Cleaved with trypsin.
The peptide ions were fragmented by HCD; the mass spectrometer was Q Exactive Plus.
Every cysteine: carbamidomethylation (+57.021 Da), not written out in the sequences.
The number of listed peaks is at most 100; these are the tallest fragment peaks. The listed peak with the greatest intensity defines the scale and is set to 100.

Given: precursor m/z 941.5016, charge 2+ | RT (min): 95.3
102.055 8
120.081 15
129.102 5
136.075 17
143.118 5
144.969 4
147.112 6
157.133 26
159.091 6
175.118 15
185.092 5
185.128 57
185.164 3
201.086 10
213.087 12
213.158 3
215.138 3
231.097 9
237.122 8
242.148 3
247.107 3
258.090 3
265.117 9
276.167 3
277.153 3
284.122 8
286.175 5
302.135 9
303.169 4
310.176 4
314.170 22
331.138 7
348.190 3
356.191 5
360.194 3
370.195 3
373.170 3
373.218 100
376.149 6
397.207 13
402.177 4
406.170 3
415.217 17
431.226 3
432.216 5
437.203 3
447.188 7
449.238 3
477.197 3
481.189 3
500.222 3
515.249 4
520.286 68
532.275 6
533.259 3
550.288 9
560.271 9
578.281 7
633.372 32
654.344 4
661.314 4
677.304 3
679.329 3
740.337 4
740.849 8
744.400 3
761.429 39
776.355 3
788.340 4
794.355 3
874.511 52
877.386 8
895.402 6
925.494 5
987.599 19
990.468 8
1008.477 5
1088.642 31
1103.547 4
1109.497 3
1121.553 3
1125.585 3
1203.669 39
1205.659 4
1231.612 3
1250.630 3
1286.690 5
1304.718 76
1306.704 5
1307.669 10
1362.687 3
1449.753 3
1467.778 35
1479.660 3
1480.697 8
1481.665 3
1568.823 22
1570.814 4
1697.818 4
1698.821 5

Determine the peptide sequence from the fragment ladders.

With m/z 941.5016 and charge 2+, the precursor has a neutral mass of 1880.989 Da.

y-ion series, C-terminus onward, starting at 19.018 (water plus a proton):
y1 175.118: +156.100 = R
y2 276.167: +101.049 = T
y3 373.218: +97.051 = P
y4 520.286: +147.068 = F
y5 633.372: +113.086 = L/I
y6 761.429: +128.057 = Q
y7 874.511: +113.082 = L/I
y8 987.599: +113.088 = L/I
y9 1088.642: +101.043 = T
y10 1203.669: +115.027 = D
y11 1304.718: +101.049 = T
y12 1467.778: +163.060 = Y
y13 1568.823: +101.045 = T
How far from the last y ion to MH+? 313.17 = a gap (residues unknown)

Starting from a proton (1.007), the b series reads from the N-terminus:
b2 185.128: +184.121 = possibly A + L/I
b3 314.170: +129.042 = E
b4 415.217: +101.047 = T
b5 578.281: +163.064 = Y
b6 679.329: +101.048 = T
b7 794.355: +115.026 = D
b8 895.402: +101.047 = T
b9 1008.477: +113.075 = L/I

That gives <gap 184.121>ETYTDTLLQLFPTR; these steps do not settle the rest. Read L as L or I.

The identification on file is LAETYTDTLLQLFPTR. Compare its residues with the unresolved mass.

- LA: calculated 184.121, observed 184.121
Whole peptide: calculated 1880.988 Da, measured 1880.989.

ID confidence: 0.99
Explained peaks: 102.06 is imm(E); 120.08 is imm(F); 136.08 is imm(Y); 157.13 is a2; 175.12 is y1; 185.13 is b2; 201.09 is internal AE; 213.09 is internal ET-H2O; 215.14 is internal TL; 231.10 is internal ET; 237.12 is internal TY-CO; 242.15 is internal LQ; 247.11 is internal TY-H2O; 265.12 is internal TY; 276.17 is y2; 284.12 is internal AET-H2O; 286.18 is a3; 302.14 is internal AET; 314.17 is b3; 356.19 is y3-NH3; 373.22 is y3; 397.21 is b4-H2O; 415.22 is b4; 481.19 is internal TYTD; 520.29 is y4; 550.29 is a5; 560.27 is b5-H2O; 578.28 is b5; 633.37 is y5; 661.31 is b6-H2O; 679.33 is b6; 744.40 is y6-NH3; 761.43 is y6; 794.36 is b7; 874.51 is y7; 877.39 is b8-H2O; 895.40 is b8; 987.60 is y8; 990.47 is b9-H2O; 1008.48 is b9; 1088.64 is y9; 1203.67 is y10; 1231.61 is b11-H2O; 1304.72 is y11; 1467.78 is y12; 1568.82 is y13